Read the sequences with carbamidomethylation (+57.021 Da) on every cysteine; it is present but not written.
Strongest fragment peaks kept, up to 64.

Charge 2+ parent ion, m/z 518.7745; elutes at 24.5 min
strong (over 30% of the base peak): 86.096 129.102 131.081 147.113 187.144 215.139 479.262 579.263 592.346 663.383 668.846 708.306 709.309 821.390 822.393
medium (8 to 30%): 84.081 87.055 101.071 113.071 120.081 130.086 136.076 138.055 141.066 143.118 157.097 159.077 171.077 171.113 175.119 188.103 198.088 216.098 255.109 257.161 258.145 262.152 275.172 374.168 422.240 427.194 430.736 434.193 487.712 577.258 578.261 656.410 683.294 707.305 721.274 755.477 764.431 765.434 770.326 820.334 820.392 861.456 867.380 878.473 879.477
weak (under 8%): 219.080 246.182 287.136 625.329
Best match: GTNTAIGFQK [0.99]
Modified residues: none
Precursor error: -0.4 ppm
Share of listed intensity explained: 46%
Backbone bonds with an ion: 8 of 9
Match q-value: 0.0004
Ions assigned: imm. K-NH3 = 84.081 | imm. L/I = 86.096 | imm. N = 87.055 | imm. Q = 101.071 | imm. F = 120.081 | y1-H2O+ = 129.102 | y1-NH3+ = 130.086 | a2+ = 131.081 | b2-H2O+ = 141.066 | y1+ = 147.113 | b2+ = 159.077 | b3-H2O+ = 255.109 | y2-H2O+ = 257.161 | y2-NH3+ = 258.145 | y2+ = 275.172 | internal-NTA = 287.136 | b4+ = 374.168 | y3+ = 422.240 | b5-H2O+ = 427.194 | y8-H2O++ = 430.736 | y4+ = 479.262 | y5+ = 592.346 | y6+ = 663.383 | y7+ = 764.431 | y8-NH3+ = 861.456 | y8+ = 878.473 | y8+ M+1 = 879.477

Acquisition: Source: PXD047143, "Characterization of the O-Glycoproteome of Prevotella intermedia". Taxonomy: Prevotella intermedia ATCC 25611 = DSM 20706. Sample details: strain: ATCC 25611. The peptides come from proteins digested with trypsin. Acquisition was done on Orbitrap Fusion Lumos.